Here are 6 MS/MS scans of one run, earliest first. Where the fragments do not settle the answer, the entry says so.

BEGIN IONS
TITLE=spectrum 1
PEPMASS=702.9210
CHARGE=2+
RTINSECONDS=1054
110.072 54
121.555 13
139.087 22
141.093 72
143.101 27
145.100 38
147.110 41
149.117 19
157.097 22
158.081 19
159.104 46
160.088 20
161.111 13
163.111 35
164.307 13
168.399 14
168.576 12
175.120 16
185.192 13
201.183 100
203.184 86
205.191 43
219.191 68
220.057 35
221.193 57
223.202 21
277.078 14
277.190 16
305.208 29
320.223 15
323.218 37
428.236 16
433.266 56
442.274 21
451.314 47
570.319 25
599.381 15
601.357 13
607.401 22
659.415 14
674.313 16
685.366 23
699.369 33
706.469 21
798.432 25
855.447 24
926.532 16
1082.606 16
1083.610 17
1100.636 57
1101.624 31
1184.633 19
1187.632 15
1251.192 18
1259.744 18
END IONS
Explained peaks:
| m/z | ion |
|---|---|
| 433.266 | b1 |
| 110.072 | immonium H |
| 451.314 | y1 |
| 699.369 | b3 |
| 305.208 | cleaved tag |
| 798.432 | b4 |
| 570.319 | b2 |
| 855.447 | b5 |
| 607.401 | y3 |
| 706.469 | y4 |
Plausible peptides:
1. [iTRAQ8plex]-QHEVGVK[iTRAQ8plex], secure, 99%

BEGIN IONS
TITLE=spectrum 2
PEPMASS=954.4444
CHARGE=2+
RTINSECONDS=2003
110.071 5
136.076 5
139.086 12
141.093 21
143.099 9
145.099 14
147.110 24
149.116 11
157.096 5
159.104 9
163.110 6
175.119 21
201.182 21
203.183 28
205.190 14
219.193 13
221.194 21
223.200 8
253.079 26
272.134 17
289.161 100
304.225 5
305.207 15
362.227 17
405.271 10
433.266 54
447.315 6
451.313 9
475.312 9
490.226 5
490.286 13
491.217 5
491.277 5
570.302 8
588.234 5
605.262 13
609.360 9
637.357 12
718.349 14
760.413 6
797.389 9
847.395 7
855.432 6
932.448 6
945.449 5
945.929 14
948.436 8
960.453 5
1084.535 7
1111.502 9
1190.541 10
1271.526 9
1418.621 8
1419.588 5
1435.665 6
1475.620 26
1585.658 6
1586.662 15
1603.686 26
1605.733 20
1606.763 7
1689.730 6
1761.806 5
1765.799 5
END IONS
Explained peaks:
| m/z | ion |
|---|---|
| 289.161 | y2 |
| 433.266 | b1 |
| 1475.620 | y12 |
| 175.119 | y1 |
| 272.134 | y2-NH3 |
| 718.349 | y6 |
| 945.929 | precursor-NH3^2+ |
| 605.262 | y5 |
| 490.286 | b2 |
| 637.357 | b3 |
| 405.271 | a1 |
| 1190.541 | b7 |
| 1271.526 | y10 |
| 1111.502 | y9 |
| 609.360 | a3 |
| 797.389 | b4 |
| 948.436 | y8 |
| 847.395 | y7 |
| 960.453 | b5 |
| 136.076 | immonium Y |
| 945.449 | precursor-H2O^2+ |
| 491.217 | y4 |
| 588.234 | y5-NH3 |
Plausible peptides:
1. [iTRAQ8plex]-QGFC[Carbamidomethyl]YTEINSN[Deamidated]NR, secure, 99%

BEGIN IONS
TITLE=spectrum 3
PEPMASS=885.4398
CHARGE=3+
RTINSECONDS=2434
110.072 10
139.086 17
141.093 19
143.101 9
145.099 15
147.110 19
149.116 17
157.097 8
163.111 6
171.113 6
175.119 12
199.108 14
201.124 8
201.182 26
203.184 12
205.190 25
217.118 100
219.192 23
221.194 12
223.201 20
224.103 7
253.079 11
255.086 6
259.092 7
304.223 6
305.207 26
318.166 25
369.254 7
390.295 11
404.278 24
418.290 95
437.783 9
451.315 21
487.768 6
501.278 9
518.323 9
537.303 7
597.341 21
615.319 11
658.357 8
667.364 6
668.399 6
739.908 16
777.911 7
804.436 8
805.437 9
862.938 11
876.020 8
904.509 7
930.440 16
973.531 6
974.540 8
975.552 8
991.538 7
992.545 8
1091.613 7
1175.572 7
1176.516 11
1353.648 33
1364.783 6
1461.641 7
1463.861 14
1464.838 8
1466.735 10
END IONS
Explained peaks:
| m/z | ion |
|---|---|
| 597.341 | b5^2+ |
| 930.440 | y7 |
| 739.908 | b8^2+ |
| 175.119 | y1 |
| 1176.516 | y9 |
| 615.319 | y5 |
| 862.938 | b10^2+ |
| 110.072 | immonium H |
| 437.783 | b2^2+ |
| 805.437 | b9^2+ |
| 501.278 | y4 |
| 1461.641 | y12 |
| 369.254 | b1^2+ |
Plausible peptides:
1. [iTRAQ8plex]-K[iTRAQ8plex]HGFDGLDMDWENPTQR, favoured, 75%

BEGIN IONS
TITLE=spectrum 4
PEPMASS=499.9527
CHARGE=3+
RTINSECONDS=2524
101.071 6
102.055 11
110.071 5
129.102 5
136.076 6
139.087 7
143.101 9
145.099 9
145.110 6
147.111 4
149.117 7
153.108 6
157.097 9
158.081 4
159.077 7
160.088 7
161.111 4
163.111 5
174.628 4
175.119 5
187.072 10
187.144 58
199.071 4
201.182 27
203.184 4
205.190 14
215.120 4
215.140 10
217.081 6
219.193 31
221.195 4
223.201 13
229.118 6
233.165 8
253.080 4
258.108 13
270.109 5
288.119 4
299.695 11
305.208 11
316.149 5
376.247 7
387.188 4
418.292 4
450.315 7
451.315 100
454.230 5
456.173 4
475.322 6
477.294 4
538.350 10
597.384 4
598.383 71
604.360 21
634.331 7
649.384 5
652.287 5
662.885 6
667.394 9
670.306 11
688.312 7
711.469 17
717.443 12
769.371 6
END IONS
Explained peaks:
| m/z | ion |
|---|---|
| 451.315 | y1 |
| 598.383 | y2 |
| 187.144 | a2 |
| 711.469 | y3 |
| 258.108 | int. GEA |
| 102.055 | immonium E |
| 299.695 | y2^2+ |
| 305.208 | cleaved tag |
| 670.306 | b7-H2O |
| 215.140 | b2 |
| 187.072 | int. GE |
| 688.312 | b7 |
| 159.077 | int. AS |
| 217.081 | int. SE |
| 769.371 | b8-H2O |
| 229.118 | int. EV |
| 316.149 | int. SEV |
| 454.230 | b5-H2O |
| 270.109 | int. EAS-H2O |
| 199.071 | int. SE-H2O |
| 387.188 | int. ASEV |
| 288.119 | int. EAS |
Plausible peptides:
1. TIGEASEVLFK[iTRAQ8plex], secure, 99%

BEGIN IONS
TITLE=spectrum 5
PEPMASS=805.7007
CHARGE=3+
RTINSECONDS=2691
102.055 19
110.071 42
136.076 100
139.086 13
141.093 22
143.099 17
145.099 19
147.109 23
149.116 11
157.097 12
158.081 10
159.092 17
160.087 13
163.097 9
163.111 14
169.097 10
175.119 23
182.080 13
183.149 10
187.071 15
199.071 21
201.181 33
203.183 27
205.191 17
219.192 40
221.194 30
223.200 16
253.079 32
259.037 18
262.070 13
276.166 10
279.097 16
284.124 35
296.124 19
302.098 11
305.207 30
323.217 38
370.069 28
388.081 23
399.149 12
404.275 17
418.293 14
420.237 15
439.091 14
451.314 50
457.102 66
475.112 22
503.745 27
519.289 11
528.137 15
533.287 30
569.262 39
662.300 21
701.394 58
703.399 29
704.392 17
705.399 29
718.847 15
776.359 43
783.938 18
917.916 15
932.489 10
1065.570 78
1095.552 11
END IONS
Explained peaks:
| m/z | ion |
|---|---|
| 136.076 | immonium Y |
| 776.359 | b11^2+ |
| 110.071 | immonium H |
| 569.262 | b8^2+ |
| 284.124 | int. DPA |
| 503.745 | b7^2+ |
| 662.300 | b9^2+ |
| 296.124 | y2 |
| 102.055 | immonium E |
| 159.092 | immonium W |
| 279.097 | y2-NH3 |
| 718.847 | b10^2+ |
| 917.916 | b14^2+ |
| 182.080 | y1 |
| 399.149 | int. DPAD |
Plausible peptides:
1. [iTRAQ8plex]-YSAGGHEMWLDPADVGENY, probable, 85%

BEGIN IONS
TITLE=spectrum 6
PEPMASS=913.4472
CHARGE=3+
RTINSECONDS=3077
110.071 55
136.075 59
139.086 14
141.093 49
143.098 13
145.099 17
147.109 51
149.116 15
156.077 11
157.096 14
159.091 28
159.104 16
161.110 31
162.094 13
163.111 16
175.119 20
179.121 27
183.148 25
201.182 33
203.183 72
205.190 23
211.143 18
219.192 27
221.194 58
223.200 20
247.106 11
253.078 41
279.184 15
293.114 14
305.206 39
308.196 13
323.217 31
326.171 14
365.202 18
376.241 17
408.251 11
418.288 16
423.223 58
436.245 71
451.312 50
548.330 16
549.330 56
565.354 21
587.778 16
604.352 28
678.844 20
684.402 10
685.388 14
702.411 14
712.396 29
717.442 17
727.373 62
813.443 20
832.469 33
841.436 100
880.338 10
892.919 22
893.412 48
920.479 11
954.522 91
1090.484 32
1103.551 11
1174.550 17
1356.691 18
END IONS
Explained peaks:
| m/z | ion |
|---|---|
| 841.436 | b4 |
| 954.522 | b5 |
| 436.245 | b1 |
| 136.075 | immonium Y |
| 423.223 | int. PPLD |
| 549.330 | b2 |
| 110.071 | immonium H |
| 451.312 | y1 |
| 712.396 | b3 |
| 892.919 | y13^2+ |
| 565.354 | y2 |
| 813.443 | y4-NH3 |
| 1174.550 | y7 |
| 587.778 | y7^2+ |
| 548.330 | y2-NH3 |
| 685.388 | y3-NH3 |
| 702.411 | y3 |
| 308.196 | int. LPP |
| 408.251 | a1 |
| 684.402 | a3 |
Plausible peptides:
1. [iTRAQ8plex]-MLYELPPLDMGS[Dehydrated]C[Carbamidomethyl]DQHNK[iTRAQ8plex], uncertain, 60%
2. [iTRAQ8plex]-MLYELPPLDMGSC[Carbamidomethyl]D[Dehydrated]QHNK[iTRAQ8plex], outside chance, 30%
These differ only in where the modification sits.

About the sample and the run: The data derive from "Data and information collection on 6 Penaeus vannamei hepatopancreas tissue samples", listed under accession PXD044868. The sample is from Penaeus vannamei. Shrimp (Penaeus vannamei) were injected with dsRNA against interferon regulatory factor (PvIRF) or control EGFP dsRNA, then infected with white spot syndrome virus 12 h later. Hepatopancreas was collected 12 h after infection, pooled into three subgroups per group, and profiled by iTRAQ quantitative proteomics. Recorded for this sample: material: hepatopancreas; treatment: white spot syndrome virus infection; time: 12 h post infection. The protease used was trypsin. The data come from Q Exactive HF.